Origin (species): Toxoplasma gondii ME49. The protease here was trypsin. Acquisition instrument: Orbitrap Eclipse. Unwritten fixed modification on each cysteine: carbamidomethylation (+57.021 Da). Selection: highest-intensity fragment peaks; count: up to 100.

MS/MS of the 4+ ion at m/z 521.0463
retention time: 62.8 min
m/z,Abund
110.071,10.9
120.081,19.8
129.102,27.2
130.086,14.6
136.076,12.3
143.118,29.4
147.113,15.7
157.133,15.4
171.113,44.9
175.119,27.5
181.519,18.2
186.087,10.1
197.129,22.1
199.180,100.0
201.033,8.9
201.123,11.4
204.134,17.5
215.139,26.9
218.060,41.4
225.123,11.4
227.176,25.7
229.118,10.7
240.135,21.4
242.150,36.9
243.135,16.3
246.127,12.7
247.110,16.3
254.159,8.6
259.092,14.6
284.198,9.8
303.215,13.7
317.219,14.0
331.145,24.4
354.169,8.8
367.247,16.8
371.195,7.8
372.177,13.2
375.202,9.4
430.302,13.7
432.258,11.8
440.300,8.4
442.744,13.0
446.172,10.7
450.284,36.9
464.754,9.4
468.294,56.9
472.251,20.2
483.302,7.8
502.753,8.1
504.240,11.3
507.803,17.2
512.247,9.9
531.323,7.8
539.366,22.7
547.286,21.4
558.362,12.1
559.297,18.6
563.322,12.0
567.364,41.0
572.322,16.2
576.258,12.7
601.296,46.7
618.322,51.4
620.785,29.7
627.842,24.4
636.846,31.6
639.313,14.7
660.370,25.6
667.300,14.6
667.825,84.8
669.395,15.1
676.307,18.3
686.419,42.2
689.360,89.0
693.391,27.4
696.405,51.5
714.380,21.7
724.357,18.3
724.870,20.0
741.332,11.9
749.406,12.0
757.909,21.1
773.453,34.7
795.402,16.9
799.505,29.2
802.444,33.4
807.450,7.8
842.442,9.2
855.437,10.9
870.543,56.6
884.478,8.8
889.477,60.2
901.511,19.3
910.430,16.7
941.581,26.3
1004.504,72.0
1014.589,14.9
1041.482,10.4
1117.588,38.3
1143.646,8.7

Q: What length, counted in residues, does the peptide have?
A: Residue count: 17.

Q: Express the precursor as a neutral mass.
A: The value is 2080.156 Da, the product of (m/z − 1.00728) and 4.

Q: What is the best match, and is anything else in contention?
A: {"RPLTVELEELQLEQQKK": "99%"}

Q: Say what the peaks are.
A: 129.102 = y1-H2O | 130.086 = y1-NH3 | 147.113 = y1 | 175.119 = b3-H2O++ | 254.159 = b2 | 354.169 = internal ELE-H2O | 367.247 = b3 | 371.195 = internal ELQ | 372.177 = internal ELE | 440.300 = a4 | 442.744 = y7-NH3++ | 450.284 = b4-H2O | 468.294 = b4 | 507.803 = y8++ | 531.323 = y4 | 539.366 = a5 | 563.322 = y9-H2O++ | 567.364 = b5 | 572.322 = y9++ | 627.842 = y10-H2O++ | 636.846 = y10++ | 660.370 = y5 | 693.391 = y11++ | 696.405 = b6 | 757.909 = y12++ | 773.453 = y6 | 807.450 = y13++ | 884.478 = y7-NH3 | 901.511 = y7 | 1014.589 = y8 | 1143.646 = y9
Apparently also in the isolation window: LLGCLDSLAADEKR/3 at m/z 520.94, with 227.176 = b2 | 284.198 = b3 | 303.215 = y2 | 432.258 = y3 | 547.286 = y4 | 618.322 = y5 | 689.360 = y6 | 802.444 = y7 | 889.477 = y8 | 1004.504 = y9 | 1117.588 = y10